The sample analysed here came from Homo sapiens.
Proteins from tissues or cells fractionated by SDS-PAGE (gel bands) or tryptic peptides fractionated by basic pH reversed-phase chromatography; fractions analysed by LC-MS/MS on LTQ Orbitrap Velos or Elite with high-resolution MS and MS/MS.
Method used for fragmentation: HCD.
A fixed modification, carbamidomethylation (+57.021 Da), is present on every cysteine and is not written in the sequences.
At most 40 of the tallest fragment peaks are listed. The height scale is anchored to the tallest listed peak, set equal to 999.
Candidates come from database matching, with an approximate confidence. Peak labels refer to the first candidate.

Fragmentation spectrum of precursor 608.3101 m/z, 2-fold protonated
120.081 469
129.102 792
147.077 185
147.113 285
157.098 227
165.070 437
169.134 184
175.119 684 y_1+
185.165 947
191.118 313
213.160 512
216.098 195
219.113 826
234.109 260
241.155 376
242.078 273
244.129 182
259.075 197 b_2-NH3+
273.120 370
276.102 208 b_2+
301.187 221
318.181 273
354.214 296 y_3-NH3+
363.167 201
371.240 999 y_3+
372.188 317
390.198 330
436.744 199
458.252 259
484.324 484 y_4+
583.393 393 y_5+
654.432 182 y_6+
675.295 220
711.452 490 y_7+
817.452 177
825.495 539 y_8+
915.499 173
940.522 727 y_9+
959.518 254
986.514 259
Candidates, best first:
- M(ox)QDNGAVIPVR (99%)
Modified residues: oxidation on M1
Explained intensity: 35%
Bonds covered: 8 of 10
Source protein: S-adenosylmethionine synthase isoform type-1 (MAT1A, Q00266)
Taxon: Homo sapiens